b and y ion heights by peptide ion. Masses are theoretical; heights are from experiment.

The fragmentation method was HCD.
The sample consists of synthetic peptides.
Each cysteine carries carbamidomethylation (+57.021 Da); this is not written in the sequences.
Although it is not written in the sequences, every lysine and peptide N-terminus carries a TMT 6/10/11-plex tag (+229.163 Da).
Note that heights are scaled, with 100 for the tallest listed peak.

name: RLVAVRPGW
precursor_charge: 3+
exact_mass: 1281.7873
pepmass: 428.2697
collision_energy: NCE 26
#m/z int ion
193.639 30 b1 2+
205.097 21 y1
250.181 6 b2 2+
262.119 6 y2
299.716 6 b3 2+
335.234 16 b4 2+
343.193 5 y6 2+
359.171 32 y3
384.768 6 b5 2+
462.819 17 b6 2+
515.273 20 y4
539.856 11 b8 2+
614.341 54 y5
685.378 100 y6
768.529 6 b5
784.446 28 y7
897.531 17 y8

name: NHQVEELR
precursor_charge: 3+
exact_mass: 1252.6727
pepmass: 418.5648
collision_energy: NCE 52
#m/z int ion
175.119 53 y1
241.140 11 b2 2+
288.203 28 y2
344.213 100 b1
417.246 5 y3
481.272 13 b2
546.288 6 y4
645.357 2 y5

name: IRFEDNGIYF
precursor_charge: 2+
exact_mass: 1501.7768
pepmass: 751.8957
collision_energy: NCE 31
#m/z int ion
166.086 11 y1
329.150 44 y2
343.254 3 b1
445.750 66 b5 2+
499.355 3 b2
502.772 11 b6 2+
531.282 69 b7 2+
587.825 100 b8 2+
669.356 81 b9 2+
775.466 5 b4
890.493 26 b5
1004.536 7 b6
1061.558 57 b7
1160.537 4 y9
1174.642 71 b8
1337.705 9 b9

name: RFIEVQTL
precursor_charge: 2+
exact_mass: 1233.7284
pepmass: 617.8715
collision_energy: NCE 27
#m/z int ion
132.102 5 y1
233.150 32 y2
361.208 5 y3
386.271 2 b1
388.237 16 b4 2+
437.771 13 b5 2+
460.277 2 y4
501.800 94 b6 2+
552.324 100 b7 2+
646.424 4 b3
775.466 9 b4
874.535 12 b5
1002.593 24 b6
1103.641 2 b7

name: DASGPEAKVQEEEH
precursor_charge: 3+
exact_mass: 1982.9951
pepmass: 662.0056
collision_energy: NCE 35
#m/z int ion
156.077 100 y1
285.119 13 y2
345.197 14 b1
414.162 5 y3
416.234 6 b2
503.266 8 b3
543.205 4 y4
560.288 17 b4
599.817 3 y8 2+
607.843 37 b8 2+
657.377 22 b9 2+
671.263 1 y5
721.406 17 b10 2+
770.332 2 y6
785.927 14 b11 2+
850.449 18 b12 2+
857.420 3 b7
914.970 20 b13 2+

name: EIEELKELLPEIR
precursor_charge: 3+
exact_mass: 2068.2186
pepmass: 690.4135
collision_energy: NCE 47
#m/z int ion
175.119 76 y1
288.203 100 y2
359.213 57 b1
417.246 2 y3
472.297 22 b2
514.298 30 y4
600.866 27 b6 2+
601.339 33 b3
613.887 2 y8 2+
627.382 10 y5
665.387 65 b7 2+
670.429 4 y9 2+
721.929 26 b8 2+
730.382 40 b4
734.950 2 y10 2+
740.466 17 y6
778.471 8 b9 2+
799.472 3 y11 2+
843.466 17 b5
856.014 2 y12 2+
869.509 9 y7
891.519 2 b11 2+
948.061 2 b12 2+
1226.767 2 y8
1329.767 1 b7
1339.851 1 y9
1442.851 1 b8

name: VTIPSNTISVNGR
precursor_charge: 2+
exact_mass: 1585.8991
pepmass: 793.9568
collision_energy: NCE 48
#m/z int ion
175.119 28 y1
232.140 11 y2
329.239 100 b1
346.183 10 y3
430.286 95 b2
445.252 7 y4
532.284 10 y5
543.370 51 b3
645.368 5 y6
727.455 5 b5
746.416 4 y7
841.498 9 b6
942.546 3 b7
947.490 4 y9
1044.543 16 y10
1258.675 3 y12

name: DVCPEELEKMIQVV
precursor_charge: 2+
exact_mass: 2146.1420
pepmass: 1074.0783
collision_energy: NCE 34
#m/z int ion
345.197 74 b1
444.266 51 b2
604.296 76 b3
779.913 60 b9 2+
830.392 14 b5
845.433 100 b10 2+
901.983 53 y13 2+
946.596 17 y6
959.434 28 b6
966.005 92 b12 2+
1015.539 27 b13 2+
1188.722 10 y8
1201.561 14 b8
1543.860 15 y11
1703.891 8 y12

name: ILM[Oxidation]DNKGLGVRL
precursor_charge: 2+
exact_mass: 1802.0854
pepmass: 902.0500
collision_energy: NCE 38
#m/z int ion
288.203 8 y2
343.254 100 b1
387.271 3 y3
444.293 13 y4
456.338 44 b2
486.332 4 y7 2+
543.353 74 y8 2+
557.377 6 y5
600.867 9 y9 2+
603.374 1 b3
614.398 15 y6
674.384 2 y10 2+
680.407 1 b8 2+
708.918 2 b9 2+
718.401 10 b4
730.926 2 y11 2+
758.452 3 b10 2+
836.503 7 b11 2+
971.656 7 y7
1085.699 57 y8
1200.726 12 y9
1347.762 3 y10
1460.846 3 y11